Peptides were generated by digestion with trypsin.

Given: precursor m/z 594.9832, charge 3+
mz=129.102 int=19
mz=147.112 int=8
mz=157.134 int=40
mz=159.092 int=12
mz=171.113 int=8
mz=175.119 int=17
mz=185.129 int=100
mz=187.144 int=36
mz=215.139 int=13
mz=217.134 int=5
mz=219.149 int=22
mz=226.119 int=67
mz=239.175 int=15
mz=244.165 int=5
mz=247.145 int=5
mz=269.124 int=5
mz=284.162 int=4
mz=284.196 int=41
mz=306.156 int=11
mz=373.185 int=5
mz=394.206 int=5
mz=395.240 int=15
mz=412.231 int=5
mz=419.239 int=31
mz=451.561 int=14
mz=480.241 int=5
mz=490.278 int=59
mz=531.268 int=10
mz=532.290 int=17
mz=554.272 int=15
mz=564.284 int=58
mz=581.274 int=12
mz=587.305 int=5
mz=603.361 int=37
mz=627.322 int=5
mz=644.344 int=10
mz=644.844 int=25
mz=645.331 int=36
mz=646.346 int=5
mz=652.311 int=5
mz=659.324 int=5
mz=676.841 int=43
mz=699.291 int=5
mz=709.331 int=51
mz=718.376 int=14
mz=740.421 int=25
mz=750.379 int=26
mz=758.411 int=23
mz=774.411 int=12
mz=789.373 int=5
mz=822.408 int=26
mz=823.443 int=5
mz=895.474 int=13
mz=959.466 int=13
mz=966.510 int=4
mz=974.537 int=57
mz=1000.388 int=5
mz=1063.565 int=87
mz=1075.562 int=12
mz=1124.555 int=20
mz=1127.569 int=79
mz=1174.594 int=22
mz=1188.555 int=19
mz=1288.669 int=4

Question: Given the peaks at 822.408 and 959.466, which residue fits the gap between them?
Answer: Between the peaks lies a gap of 137.058, matching histidine (H), for which the residue mass is 137.059.

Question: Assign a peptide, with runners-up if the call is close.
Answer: LAVFPQPAHLGAGTTM(ox)R, high

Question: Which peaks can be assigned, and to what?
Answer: {"y1": 175.119, "y5": 581.274, "y6": 652.311, "y7": 709.331, "y8": 822.408, "y9": 959.466, "y9^2": 480.241, "y11": 1127.569, "y11^2": 564.284, "y13^2": 676.841, "y14^2": 750.379, "b2": 185.129, "b3": 284.196, "y7-CH4SO": 645.331, "y8-CH4SO": 758.411, "y9-CH4SO": 895.474, "y10-CH4SO": 966.510, "y11-CH4SO": 1063.565, "y11-CH4SO^2": 532.290, "y13-CH4SO^2": 644.844, "y14-CH4SO^2": 718.376, "a2": 157.134, "internal-PAH": 306.156, "internal-FPQ": 373.185, "internal-PQPA": 394.206, "internal-PAHL": 419.239, "internal-PQPAH": 531.268}

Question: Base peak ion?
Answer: Assignment for m/z 185.129: b2, i.e. the first 2 residues (LA), charge 1+.

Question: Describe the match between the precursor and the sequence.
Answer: Taking 594.9822 as the calculated m/z, the error equals +1.7 ppm.

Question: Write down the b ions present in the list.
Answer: b2 and b3.

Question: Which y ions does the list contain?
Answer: y1, y5, y6, y7, y8, y9, y11, y13 and y14.